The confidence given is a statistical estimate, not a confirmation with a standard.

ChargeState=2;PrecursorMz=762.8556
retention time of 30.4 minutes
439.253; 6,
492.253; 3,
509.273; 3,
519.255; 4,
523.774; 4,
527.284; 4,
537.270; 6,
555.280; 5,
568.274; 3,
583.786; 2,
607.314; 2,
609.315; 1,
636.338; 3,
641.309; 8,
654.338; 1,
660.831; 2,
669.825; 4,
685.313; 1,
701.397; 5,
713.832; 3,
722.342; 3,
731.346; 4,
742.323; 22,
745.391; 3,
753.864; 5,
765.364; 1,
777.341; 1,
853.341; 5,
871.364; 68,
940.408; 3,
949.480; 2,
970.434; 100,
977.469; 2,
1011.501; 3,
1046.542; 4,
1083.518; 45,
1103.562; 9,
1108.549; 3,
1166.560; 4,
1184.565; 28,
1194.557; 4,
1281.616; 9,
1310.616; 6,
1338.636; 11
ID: GEGPTLVEC[Propionamide]ETYR, probability 90%
Elemental formula: C64H101N17O24S; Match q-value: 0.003; Order taken from the database: G1-E2, E10-R13
Fragment assignments:
  527.284 a6
  537.270 b6-H2O
  555.280 b6
  568.274 y4
  583.786 y9-H2O^2+
  636.338 b7-H2O
  641.309 y10^2+
  669.825 y11^2+
  742.323 y5
  871.364 y6
  970.434 y7
  1083.518 y8
  1166.560 y9-H2O
  1184.565 y9
  1281.616 y10
  1338.636 y11

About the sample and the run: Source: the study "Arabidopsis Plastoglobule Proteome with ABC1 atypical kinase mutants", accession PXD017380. Taxon: Arabidopsis thaliana. Digestion: trypsin. Run on Q Exactive.